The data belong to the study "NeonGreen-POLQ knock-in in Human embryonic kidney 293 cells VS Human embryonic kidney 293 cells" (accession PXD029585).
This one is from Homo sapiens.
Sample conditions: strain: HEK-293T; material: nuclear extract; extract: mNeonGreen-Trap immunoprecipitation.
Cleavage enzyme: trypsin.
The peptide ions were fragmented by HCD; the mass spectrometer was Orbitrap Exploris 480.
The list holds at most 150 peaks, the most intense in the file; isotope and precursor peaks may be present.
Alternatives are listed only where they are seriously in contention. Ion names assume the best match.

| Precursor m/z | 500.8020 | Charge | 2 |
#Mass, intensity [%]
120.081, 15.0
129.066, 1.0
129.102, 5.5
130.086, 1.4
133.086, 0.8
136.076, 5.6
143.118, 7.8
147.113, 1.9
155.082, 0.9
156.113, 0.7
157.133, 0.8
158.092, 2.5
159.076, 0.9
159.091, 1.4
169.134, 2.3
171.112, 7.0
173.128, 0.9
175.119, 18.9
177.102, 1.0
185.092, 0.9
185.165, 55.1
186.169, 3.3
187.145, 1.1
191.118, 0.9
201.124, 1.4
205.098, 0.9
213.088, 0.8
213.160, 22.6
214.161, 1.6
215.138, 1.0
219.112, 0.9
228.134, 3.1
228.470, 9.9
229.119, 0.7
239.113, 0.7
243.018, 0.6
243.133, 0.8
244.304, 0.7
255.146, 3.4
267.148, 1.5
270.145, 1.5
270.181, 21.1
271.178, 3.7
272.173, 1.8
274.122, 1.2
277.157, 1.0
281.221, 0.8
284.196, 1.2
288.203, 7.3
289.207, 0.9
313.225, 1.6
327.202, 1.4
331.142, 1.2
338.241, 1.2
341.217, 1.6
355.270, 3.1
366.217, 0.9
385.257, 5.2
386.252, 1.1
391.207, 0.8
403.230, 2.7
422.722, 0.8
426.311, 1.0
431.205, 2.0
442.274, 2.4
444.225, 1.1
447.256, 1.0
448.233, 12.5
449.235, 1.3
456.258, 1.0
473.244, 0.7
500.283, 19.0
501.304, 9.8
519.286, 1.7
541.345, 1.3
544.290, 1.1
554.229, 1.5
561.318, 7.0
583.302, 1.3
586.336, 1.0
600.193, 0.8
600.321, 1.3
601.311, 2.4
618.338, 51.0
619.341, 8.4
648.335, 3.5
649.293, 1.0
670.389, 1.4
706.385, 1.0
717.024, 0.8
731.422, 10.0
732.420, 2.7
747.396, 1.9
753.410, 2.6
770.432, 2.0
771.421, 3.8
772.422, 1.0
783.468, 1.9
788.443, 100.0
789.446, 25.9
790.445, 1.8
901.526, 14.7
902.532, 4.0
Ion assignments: 175.119 [y1 +R], 288.203 [y2 +L], 391.207 [y3 +C], 448.233 [y4 +G], 561.318 [y5 +L], 618.338 [y6 +G], 731.422 [y7 +L], 366.217 [y7^2], 788.443 [y8 +G], 901.526 [y9 +L], 213.160 [b2 +VL], 270.181 [b3 +G], 158.092 [y1-17], 271.178 [y2-17], 431.205 [y4-17], 544.290 [y5-17], 601.311 [y6-17], 771.421 [y8-17], 185.165 [a2], 143.118 [internal LG-28], 171.112 [internal LG], 228.134 [internal GLG], 274.122 [internal LGC], 284.196 [internal LGL], 331.142 [internal GLGC], 341.217 [internal LGLG], 186.169 [a2 13C], 214.161 [b2 13C], 289.207 [y2 13C], 449.235 [y4 13C], 619.341 [y6 13C], 732.420 [y7 13C], 772.422 [y8-17 13C], 789.446 [y8 13C], 790.445 [y8 13C2], 902.532 [y9 13C]
Match: VLGLGLGCLR, high
Modified residues: none; Molecular formula: C44H81N13O11S; Precursor error: -0.5 ppm; Share of listed intensity explained: 73%; Backbone bonds with an ion: 9 of 9; Taxon: Homo sapiens; Neutral mass: 999.589 Da; Order not shown by the fragments: none